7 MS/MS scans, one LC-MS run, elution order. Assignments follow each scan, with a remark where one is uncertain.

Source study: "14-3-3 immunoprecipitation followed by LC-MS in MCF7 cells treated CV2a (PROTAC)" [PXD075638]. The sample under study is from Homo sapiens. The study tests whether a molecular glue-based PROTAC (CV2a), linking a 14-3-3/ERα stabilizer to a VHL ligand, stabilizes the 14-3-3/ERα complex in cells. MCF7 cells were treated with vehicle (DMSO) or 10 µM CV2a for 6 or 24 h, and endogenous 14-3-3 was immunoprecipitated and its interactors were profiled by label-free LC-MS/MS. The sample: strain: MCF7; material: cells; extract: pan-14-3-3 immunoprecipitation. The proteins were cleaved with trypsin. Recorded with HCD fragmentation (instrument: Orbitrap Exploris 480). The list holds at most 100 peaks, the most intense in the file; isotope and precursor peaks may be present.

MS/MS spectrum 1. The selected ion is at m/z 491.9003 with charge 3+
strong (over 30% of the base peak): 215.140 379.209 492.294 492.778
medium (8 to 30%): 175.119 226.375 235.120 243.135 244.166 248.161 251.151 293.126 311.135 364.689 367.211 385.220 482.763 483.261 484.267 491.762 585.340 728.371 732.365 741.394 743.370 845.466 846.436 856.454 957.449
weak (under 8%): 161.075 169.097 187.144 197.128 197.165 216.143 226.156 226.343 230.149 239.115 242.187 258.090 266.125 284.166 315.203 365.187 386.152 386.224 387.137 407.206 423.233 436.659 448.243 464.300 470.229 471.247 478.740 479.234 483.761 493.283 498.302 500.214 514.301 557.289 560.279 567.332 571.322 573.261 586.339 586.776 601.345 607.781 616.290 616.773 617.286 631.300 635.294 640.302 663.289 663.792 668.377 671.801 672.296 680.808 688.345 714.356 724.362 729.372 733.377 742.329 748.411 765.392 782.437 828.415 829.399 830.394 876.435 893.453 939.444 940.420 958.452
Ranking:
1. LES[Dehydrated]GMQNM[Oxidation]SIHTK	80%
Annotation:
ion	m/z
a2	215.140
a2 13C	216.143
y2-H2O	230.149
b2	243.135
y2	248.161
internal-S[Dehydrated]GM	258.090
a3	284.166
y3-H2O	367.211
y3	385.220
internal-S[Dehydrated]GMQ	386.152
y3 13C	386.224
internal-ES[Dehydrated]GM	387.137
y8-H2O++	478.740
y8-NH3++	479.234
y4	498.302
b5	500.214
y5-H2O	567.332
y10-NH3++	573.261
y5	585.340
y5 13C	586.339
y11-NH3++	607.781
y11++	616.290
y6-CH4SO	668.377
y12-H2O++	671.801
y12-H2O++ 13C	672.296
y12++	680.808
y6-H2O	714.356
y6	732.365
b7	742.329
y7-H2O	828.415
y7-NH3	829.399
y8-NH3	957.449
y8-NH3 13C	958.452

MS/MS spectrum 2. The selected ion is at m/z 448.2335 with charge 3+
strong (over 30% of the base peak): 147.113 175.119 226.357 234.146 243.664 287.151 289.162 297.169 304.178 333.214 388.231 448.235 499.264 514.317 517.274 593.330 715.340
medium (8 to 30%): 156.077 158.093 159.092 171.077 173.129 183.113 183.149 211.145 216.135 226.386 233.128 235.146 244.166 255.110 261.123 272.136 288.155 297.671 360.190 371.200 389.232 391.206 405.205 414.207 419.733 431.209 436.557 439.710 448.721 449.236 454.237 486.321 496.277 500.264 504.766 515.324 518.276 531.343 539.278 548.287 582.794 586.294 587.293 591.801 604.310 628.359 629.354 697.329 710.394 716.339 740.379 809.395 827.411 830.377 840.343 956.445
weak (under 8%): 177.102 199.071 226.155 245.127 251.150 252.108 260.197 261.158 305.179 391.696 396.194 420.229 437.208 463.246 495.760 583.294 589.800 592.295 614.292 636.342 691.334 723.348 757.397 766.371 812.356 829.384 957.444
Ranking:
1. FRPLNES[Dehydrated]EVNR	80%
2. FRPLNE[Dehydrated]SEVNR	5%
3. FRPLNESE[Dehydrated]VNR	5%
Protein's organism: Homo sapiens
Annotation (first sequence):
ion	m/z
y1-NH3	158.093
internal-ES[Dehydrated]-CO	171.077
y1	175.119
internal-PL-CO	183.149
internal-ES[Dehydrated]	199.071
internal-PL	211.145
y2-NH3	272.136
b2-NH3	287.151
b2-NH3 13C	288.155
y2	289.162
b2	304.178
b2 13C	305.179
y3-NH3	371.200
y3	388.231
y3 13C	389.232
b7-NH3++	405.205
parent+++	448.235
a4	486.321
y4-H2O	499.264
y4-H2O 13C	500.264
b4	514.317
b4 13C	515.324
y4	517.274
y4 13C	518.276
y5	586.294
y5 13C	587.293
y10-NH3++	589.800
b5	628.359
y6-H2O	697.329
y6	715.340
y6 13C	716.339
b6-NH3	740.379
b6	757.397
b7-NH3	809.395
y7-NH3	812.356
y7	829.384

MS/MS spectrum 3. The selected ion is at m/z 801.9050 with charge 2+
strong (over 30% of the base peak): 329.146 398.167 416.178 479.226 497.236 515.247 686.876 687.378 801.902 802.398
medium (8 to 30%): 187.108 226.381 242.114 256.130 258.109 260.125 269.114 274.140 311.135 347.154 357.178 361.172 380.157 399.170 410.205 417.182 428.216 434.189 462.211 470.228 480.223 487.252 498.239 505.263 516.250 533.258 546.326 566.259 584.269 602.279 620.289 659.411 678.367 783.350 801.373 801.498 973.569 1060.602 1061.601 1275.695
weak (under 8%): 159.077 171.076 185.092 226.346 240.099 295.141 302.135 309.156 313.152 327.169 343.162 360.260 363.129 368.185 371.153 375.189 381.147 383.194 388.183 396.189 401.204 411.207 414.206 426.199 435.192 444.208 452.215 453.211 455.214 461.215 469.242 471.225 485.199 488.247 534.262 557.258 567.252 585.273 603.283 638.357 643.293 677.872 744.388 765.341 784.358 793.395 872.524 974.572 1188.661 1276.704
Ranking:
1. DDPSQSTNVLGEAK[Methyl]K	75%
2. DDPSQSTNVLGEAKK[Methyl]	5%
Protein's organism: Staphylococcus aureus
Annotation (first sequence):
ion	m/z
y3	360.260
y5	546.326
y12++	638.357
y6	659.411
y13-H2O++	677.872
y13-NH3++	678.367
y13++	686.876
y13++ 13C	687.378
y14++	744.388
parent-NH3++	793.395
parent++	801.902
parent++ 13C	802.398
y8	872.524
y9	973.569
y9 13C	974.572
y10	1060.602
y10 13C	1061.601
y11	1188.661
y12	1275.695
y12 13C	1276.704

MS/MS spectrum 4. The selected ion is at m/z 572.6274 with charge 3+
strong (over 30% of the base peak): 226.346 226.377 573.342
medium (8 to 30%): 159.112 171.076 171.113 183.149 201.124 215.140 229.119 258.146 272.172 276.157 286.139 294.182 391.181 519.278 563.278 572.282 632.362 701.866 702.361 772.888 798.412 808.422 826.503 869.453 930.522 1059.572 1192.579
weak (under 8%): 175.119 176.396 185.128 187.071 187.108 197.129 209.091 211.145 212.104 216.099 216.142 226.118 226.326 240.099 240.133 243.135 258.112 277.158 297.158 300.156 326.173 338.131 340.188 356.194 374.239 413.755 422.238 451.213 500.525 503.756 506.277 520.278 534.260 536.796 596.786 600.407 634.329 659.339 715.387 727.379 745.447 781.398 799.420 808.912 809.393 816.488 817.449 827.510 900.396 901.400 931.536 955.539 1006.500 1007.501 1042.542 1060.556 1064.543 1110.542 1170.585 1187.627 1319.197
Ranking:
1. VADLEQENALLKDEK with an M+1 precursor	45%
2. VADLEQ[Deamidated]ENALLKDEK	20%
3. VADLEQEN[Deamidated]ALLKDEK	15%
Annotation (first sequence):
ion	m/z
b2	171.113
a3	258.146
y2	276.157
y2 13C	277.158
b3	286.139
internal-ADL	300.156
y3	391.181
y4	519.278
y4 13C	520.278
y5	632.362
y12++	715.387
y6	745.447
y13++	772.888
y14++	808.422
y7	816.488
y8	930.522
y9-NH3	1042.542
y9	1059.572
y10-NH3	1170.585
y10	1187.627

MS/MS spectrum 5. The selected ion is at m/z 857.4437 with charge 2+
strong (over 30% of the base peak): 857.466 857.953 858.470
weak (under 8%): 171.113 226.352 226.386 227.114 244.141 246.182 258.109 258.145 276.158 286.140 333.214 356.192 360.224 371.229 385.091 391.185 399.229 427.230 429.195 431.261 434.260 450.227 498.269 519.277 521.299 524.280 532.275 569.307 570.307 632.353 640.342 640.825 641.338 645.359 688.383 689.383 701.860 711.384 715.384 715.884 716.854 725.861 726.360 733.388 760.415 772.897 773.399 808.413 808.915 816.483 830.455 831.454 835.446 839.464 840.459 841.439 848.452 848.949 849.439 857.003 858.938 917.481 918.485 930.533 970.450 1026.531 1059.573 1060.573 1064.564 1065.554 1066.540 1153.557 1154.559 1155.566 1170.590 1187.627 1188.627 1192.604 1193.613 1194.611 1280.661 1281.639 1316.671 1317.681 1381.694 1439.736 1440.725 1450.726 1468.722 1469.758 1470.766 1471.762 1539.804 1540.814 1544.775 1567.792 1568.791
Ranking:
1. SRPFTVAASFQ[Deamidated]STSVK	98%
Formula: C76H120N20O25
Theoretical neutral mass: 1712.8733 Da
Backbone bonds with an ion: 10 of 15
Protein's organism: Homo sapiens
Annotation:
ion	m/z
b2-NH3	227.114
b2	244.141
y2	246.182
y3	333.214
y4	434.260
y5	521.299
b10-NH3++	524.280
b12++	640.825
b6	688.383
b6 13C	689.383
b14-H2O++	725.861
b14-H2O++ 13C	726.360
b8	830.455
b8 13C	831.454
parent-H2O++	848.452
parent-H2O++ 13C	848.949
b9	917.481
y10	1026.531
b10	1064.564
b11	1193.613
b11 13C	1194.611
b12	1280.661
b13	1381.694
a14	1440.725
b14-H2O	1450.726
b14	1468.722
y14	1470.766
y14 13C	1471.762
a15	1539.804
a15 13C	1540.814
b15	1567.792
b15 13C	1568.791

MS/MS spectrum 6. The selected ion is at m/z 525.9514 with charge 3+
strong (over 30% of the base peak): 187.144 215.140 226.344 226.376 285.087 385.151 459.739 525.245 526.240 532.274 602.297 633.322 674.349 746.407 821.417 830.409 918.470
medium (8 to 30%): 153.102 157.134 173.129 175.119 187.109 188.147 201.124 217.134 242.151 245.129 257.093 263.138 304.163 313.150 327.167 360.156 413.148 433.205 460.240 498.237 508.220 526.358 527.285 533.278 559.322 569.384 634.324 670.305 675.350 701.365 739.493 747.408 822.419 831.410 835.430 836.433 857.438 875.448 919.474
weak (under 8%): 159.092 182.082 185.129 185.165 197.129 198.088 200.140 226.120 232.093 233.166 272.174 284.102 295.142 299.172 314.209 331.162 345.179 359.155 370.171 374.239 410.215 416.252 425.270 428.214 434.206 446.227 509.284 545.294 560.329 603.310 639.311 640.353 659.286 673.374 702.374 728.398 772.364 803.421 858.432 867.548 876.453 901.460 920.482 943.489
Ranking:
1. TLVSGSLPFDGQNLK	99%
Formula: C70H114N18O23
Theoretical neutral mass: 1574.8304 Da
Backbone bonds with an ion: 8 of 14
Specificity: one end was not made by the enzyme
Annotation:
ion	m/z
a2	187.144
a2 13C	188.147
b2-H2O	197.129
b2	215.140
internal-SGS	232.093
b3	314.209
internal-VSGS	331.162
internal-SGSL	345.179
internal-PFD	360.156
y3	374.239
y8++	459.739
y8++ 13C	460.240
b6	545.294
y5	559.322
y5 13C	560.329
y6	674.349
y6 13C	675.350
y7	821.417
y7 13C	822.419
y8	918.470
y8 13C	919.474
y8 13C2	920.482

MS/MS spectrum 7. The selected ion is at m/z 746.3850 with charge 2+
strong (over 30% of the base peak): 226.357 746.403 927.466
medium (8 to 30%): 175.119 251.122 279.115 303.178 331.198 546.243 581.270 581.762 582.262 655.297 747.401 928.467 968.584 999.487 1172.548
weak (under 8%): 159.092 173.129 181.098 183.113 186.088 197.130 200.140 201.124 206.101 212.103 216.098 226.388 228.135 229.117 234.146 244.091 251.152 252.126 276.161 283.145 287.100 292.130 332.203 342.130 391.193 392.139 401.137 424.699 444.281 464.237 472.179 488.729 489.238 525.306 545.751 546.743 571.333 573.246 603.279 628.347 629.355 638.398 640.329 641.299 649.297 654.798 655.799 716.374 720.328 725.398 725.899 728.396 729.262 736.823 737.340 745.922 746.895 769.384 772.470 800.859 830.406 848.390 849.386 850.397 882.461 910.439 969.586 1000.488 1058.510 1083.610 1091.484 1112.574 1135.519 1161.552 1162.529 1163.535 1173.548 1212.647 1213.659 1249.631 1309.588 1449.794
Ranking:
1. MFEDPVSQLIPSK with an M+1 precursor	99%
Formula: C67H107N15O21S
Theoretical neutral mass: 1489.7487 Da
Backbone bonds with an ion: 7 of 12
Protein's organism: Homo sapiens
Annotation:
ion	m/z
y2	234.146
a2	251.122
a2 13C	252.126
b2	279.115
y3	331.198
y3 13C	332.203
y4	444.281
y7	772.470
y9	968.584
y9 13C	969.586
y10	1083.610
y11	1212.647
y11 13C	1213.659